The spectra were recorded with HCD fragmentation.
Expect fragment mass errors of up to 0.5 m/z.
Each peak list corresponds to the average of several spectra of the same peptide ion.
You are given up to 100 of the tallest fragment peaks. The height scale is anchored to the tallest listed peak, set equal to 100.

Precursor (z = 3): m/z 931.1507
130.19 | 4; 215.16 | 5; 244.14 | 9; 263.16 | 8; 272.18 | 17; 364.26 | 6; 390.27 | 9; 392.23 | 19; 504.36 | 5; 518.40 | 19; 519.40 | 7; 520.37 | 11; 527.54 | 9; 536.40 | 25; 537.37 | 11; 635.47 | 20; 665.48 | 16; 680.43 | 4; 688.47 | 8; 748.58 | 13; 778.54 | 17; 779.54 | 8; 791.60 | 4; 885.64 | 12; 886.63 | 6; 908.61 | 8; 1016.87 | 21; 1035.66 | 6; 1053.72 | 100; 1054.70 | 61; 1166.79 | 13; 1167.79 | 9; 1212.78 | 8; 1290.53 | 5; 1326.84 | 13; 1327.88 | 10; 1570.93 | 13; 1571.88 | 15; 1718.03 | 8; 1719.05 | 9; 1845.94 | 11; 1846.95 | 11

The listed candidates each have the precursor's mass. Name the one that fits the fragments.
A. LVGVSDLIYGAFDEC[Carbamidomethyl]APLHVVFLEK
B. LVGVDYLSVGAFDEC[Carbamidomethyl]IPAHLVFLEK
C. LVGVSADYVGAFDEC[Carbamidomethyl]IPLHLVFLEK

B = LVGVDYLSVGAFDEC[Carbamidomethyl]IPAHLVFLEK. The matched b and y ions number 5 for A, 13 for B and 6 for C.

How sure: very high
Peak identities: 130.19 = y1-NH3 | 518.40 = y4-H2O | 527.54 = y9++ | 536.40 = y4 | 537.37 = y4 M+1 | 635.47 = y5 | 748.58 = y6 | 885.64 = y7 | 886.63 = y7 M+1 | 1016.87 = y18++ | 1035.66 = y9-H2O | 1053.72 = y9 | 1054.70 = y9 M+1 | 1166.79 = y10 | 1167.79 = y10 M+1 | 1290.53 = y23++ | 1326.84 = y11 | 1327.88 = y11 M+1 | 1570.93 = y13 | 1571.88 = y13 M+1 | 1718.03 = y14 | 1719.05 = y14 M+1 | 1845.94 = y16 | 1846.95 = y16 M+1